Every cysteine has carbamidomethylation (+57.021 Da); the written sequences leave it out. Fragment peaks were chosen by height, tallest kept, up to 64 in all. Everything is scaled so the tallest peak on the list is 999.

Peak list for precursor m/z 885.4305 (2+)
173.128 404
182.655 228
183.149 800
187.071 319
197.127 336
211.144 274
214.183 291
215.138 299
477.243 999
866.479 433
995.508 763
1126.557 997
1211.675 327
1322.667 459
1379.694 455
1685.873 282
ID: EGGFGPVMEYLIGSSAR
Probability: 90%
Other candidates: none
Molecular formula: C78H120N20O25S; Error: +0.6 ppm; Backbone bonds with an ion: 7 of 16; Measured neutral mass: 1768.846 Da
Matched peaks:
- 477.243: y5+
- 1126.557: y10+
- 995.508: y9+
- 1322.667: y12+
- 1379.694: y13+
- 866.479: y8+
- 197.127: PV internal
- 187.071: b2+

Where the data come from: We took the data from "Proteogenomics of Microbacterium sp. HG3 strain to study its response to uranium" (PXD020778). The analysed material came from Microbacterium sp. Conditions of this sample: strain: HG3. The proteins were cleaved with trypsin. Acquisition was done on Q Exactive HF.